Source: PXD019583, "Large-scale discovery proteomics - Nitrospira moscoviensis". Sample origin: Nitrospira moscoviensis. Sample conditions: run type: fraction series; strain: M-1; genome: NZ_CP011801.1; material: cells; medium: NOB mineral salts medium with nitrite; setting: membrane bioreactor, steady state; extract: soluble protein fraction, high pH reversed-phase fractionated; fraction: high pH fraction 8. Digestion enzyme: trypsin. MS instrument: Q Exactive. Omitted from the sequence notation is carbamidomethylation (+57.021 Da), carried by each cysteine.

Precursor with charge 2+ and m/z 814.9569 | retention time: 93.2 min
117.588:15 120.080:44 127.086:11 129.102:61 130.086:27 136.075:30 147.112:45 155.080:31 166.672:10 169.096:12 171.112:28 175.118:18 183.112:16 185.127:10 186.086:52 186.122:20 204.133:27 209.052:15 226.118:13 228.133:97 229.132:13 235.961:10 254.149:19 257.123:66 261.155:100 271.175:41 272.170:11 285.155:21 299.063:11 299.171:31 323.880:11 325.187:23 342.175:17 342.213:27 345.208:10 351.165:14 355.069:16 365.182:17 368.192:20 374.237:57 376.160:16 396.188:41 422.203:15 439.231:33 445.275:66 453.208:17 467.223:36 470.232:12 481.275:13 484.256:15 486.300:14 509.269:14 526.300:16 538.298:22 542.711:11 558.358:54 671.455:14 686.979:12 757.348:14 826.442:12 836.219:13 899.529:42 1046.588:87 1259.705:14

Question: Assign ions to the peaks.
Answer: y(1) +K = 147.112, y(2) +G = 204.133, y(3) +G = 261.155, y(4) +L = 374.237, y(5) +A = 445.275, y(6) +L = 558.358, y(9) +NNI = 899.529, y(10) +F = 1046.588, y(12) +NV = 1259.705, b(2) +LG = 171.112, b(3) +G = 228.133, b(4) +A = 299.171, y(1)-18 = 129.102, y(1)-17 = 130.086, y(2)-18 = 186.122, b(6)-17 = 467.223, a(4) = 271.175, int(LA) = 185.127, int(AN) = 186.086, int(AAN) = 257.123, int(ANV) = 285.155, int(NNI) = 342.175, int(FNN) = 376.160, Imm-F = 120.080

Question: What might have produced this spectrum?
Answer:
* LGGAANVFNNILALGGK (almost certain, 99%)

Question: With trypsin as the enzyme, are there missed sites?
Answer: No, none.

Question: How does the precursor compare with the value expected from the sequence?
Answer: The expected m/z is 814.9596, making the error -3.3 ppm.

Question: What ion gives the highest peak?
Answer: At m/z 261.155: y(3), corresponding to the last 3 residues (GGK), charge 1+.

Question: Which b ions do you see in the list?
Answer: b2, b3 and b4.